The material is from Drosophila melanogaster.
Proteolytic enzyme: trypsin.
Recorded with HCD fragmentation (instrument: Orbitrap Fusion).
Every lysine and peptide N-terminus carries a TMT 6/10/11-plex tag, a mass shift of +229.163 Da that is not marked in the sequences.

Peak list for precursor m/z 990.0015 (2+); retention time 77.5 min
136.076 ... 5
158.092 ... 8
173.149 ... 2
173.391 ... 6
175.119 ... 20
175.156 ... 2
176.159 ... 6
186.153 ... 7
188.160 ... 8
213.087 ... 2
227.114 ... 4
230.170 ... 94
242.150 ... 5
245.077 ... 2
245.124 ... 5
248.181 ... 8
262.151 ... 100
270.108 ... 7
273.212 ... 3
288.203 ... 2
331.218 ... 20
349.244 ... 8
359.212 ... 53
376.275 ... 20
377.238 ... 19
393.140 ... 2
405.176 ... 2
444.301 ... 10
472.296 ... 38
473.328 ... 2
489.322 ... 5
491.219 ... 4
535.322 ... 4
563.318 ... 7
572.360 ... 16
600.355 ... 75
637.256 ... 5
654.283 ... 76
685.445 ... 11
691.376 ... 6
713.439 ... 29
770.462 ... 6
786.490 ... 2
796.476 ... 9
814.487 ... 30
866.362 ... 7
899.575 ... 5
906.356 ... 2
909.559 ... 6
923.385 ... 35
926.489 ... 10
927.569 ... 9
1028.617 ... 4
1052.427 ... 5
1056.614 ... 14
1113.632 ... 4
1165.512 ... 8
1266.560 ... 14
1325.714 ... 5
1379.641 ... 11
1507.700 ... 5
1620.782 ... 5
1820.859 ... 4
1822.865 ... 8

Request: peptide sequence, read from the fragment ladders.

From precursor m/z 990.0015 and charge 2+, the neutral mass comes to 1977.988 Da.

With water plus a proton (19.018) as the starting point, the y ladder from the C-terminus reads:
y1 175.119: +156.101 = R
y2 262.151: +87.032 = S
y ion 491.219: +229.068 = a gap that could be D + N
y ion 654.283: +163.064 = Y
y ion 866.362: +212.079 = a gap that could be D + P
y ion 923.385: +57.023 = G
y ion 1052.427: +129.042 = E
y ion 1165.512: +113.085 = L/I
y ion 1266.560: +101.048 = T
y ion 1379.641: +113.081 = L/I
y ion 1507.700: +128.059 = Q
y ion 1620.782: +113.082 = L/I
MH+ exceeds the last y ion by 358.21, corresponding to E with the terminal +229.16

The b series is read from the N-terminus and starts from a proton (1.007):
b1 359.212: +358.205 = E with the terminal +229.16
b2 472.296: +113.084 = L/I
b3 600.355: +128.059 = Q
b4 713.439: +113.084 = L/I
b5 814.487: +101.048 = T
b6 927.569: +113.082 = L/I
b7 1056.614: +129.045 = E
b8 1113.632: +57.018 = G
b10 1325.714: +212.082 = a gap that could be D + P

Reading, N- to C-terminus: ELQLTLEG<212.082>Y<229.068>SR (unresolved stretches are given as masses). Any L could be I.

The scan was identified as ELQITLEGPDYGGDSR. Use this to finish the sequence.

PD weighs 212.080, for the gap of 212.082.
GGD weighs 229.070, for the gap of 229.068.
Total: 1977.985 Da calculated, 1977.988 Da from the precursor.

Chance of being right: 0.99
Peak labels: immonium Y at 136.076; y1-17 at 158.092; y1 at 175.119; internal PD at 213.087; cleaved tag at 230.170; internal LQ at 242.150; y2-17 at 245.124; y2 at 262.151; internal GPD at 270.108; a1 at 331.218; b1 at 359.212; internal DYGG at 393.140; a2 at 444.301; b2 at 472.296; y5 at 491.219; a3 at 572.360; b3 at 600.355; y6-17 at 637.256; y6 at 654.283; a4 at 685.445; b4 at 713.439; a5 at 786.490; b5-18 at 796.476; b5 at 814.487; y8 at 866.362; a6 at 899.575; y9-17 at 906.356; b6-18 at 909.559; y9 at 923.385; b6 at 927.569; a7 at 1028.617; y10 at 1052.427; b7 at 1056.614; b8 at 1113.632; y11 at 1165.512; y12 at 1266.560; b10 at 1325.714; y13 at 1379.641; y14 at 1507.700; y15 at 1620.782